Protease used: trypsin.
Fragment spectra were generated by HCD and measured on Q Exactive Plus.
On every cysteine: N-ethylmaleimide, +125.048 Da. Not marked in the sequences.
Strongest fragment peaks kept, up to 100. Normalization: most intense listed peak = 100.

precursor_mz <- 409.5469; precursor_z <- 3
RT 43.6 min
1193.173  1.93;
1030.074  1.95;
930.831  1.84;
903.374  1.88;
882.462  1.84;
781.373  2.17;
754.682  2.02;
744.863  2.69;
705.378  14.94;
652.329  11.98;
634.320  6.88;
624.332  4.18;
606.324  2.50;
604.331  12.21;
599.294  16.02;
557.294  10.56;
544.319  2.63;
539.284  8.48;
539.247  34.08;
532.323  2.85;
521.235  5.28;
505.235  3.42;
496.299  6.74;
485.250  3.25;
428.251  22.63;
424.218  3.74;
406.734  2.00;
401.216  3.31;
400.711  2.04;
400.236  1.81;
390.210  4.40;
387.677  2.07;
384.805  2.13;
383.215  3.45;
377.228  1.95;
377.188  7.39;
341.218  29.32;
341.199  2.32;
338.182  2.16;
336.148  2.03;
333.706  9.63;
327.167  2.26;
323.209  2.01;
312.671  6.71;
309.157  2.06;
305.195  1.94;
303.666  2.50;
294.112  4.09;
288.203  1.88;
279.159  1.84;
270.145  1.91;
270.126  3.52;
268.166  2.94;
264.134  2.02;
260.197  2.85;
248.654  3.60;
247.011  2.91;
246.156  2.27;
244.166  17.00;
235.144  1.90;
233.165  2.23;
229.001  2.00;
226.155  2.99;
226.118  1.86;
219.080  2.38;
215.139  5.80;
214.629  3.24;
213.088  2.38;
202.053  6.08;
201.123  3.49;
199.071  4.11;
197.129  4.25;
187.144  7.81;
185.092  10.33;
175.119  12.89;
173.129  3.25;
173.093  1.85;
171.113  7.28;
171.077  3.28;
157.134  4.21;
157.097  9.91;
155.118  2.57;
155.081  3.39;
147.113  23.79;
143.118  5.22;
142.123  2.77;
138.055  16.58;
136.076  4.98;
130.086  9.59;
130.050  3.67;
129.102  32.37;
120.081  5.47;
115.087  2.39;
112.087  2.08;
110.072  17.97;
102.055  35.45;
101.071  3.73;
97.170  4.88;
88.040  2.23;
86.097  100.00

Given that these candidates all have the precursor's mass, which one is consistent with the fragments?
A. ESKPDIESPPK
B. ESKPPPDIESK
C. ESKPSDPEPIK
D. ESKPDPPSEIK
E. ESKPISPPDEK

The answer is ESKPDIESPPK, option A.

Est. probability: 99%
Assigned peaks: 86.10 = immonium L/I | 88.04 = immonium D | 102.06 = a1 | 129.10 = y1-H2O | 130.09 = y1-NH3 | 147.11 = y1 | 157.10 = int. SP-CO | 171.11 = y3²⁺ | 173.09 = b3²⁺ | 185.09 = int. SP | 199.07 = b2-H2O | 213.09 = int. PD | 214.63 = y4²⁺ | 226.16 = y2-H2O | 244.17 = y2 | 270.13 = b5-H2O²⁺ | 270.15 = y5-H2O²⁺ | 323.21 = y3-H2O | 327.17 = b3-H2O | 341.22 = y3 | 424.22 = b4-H2O | 428.25 = y4 | 539.25 = b5-H2O | 539.28 = y5-H2O | 557.29 = y5 | 652.33 = b6-H2O | 781.37 = b7-H2O | 882.46 = y8